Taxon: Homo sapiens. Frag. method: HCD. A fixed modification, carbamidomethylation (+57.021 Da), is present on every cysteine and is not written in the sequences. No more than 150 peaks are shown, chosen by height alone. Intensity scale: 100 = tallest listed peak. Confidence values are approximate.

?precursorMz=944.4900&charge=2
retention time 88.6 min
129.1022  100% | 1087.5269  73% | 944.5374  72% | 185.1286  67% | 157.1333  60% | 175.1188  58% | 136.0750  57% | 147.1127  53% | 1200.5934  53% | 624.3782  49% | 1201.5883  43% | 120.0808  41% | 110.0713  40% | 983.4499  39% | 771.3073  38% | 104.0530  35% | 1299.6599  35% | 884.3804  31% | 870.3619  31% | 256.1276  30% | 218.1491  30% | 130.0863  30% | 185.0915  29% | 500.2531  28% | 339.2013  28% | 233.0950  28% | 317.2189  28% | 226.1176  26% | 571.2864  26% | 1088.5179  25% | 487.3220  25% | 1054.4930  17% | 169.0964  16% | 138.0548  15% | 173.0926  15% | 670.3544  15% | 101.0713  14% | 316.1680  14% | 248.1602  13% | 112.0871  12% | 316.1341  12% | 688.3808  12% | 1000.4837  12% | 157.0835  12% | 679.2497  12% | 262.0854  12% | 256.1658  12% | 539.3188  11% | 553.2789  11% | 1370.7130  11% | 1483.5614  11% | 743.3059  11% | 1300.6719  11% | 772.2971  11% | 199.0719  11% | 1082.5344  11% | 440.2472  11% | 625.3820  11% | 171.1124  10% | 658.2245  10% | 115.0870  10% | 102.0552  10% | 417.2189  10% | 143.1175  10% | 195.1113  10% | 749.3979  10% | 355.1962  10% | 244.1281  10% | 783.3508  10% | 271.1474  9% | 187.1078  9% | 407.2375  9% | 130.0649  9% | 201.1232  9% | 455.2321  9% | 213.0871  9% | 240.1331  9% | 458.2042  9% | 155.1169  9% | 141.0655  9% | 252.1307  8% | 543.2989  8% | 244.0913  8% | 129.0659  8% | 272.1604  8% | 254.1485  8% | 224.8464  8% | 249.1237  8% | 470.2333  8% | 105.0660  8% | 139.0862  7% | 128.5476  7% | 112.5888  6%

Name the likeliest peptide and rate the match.
ALMTTAVISTCDHGIVAK (0.99)

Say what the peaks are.
104.0530  imm. M
110.0713  imm. H
129.1022  y1-18
130.0863  y1-17
143.1175  int. AV-28
147.1127  y1
157.1333  a2
171.1124  int. AV
173.0926  int. TA
185.1286  b2
201.1232  y2-17
218.1491  y2
233.0950  int. MT
254.1485  int. TAV-18
262.0854  int. TC
272.1604  int. TAV
316.1680  b3
317.2189  y3
407.2375  int. HGIV
417.2189  b4
487.3220  y5
500.2531  b5-18
571.2864  b6-18
624.3782  y6
625.3820  y6+i
670.3544  b7-18
688.3808  b7
983.4499  y9-17
1000.4837  y9
1087.5269  y10
1200.5934  y11
1201.5883  y11+i
1299.6599  y12
1300.6719  y12+i
1370.7130  y13

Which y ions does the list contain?
y1, y2, y3, y5, y6, y9, y10, y11, y12 and y13.

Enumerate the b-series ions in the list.
b2, b3, b4 and b7.

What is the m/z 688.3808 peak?
m/z 688.3808 is b7: the first 7 residues (ALMTTAV), charge 1+.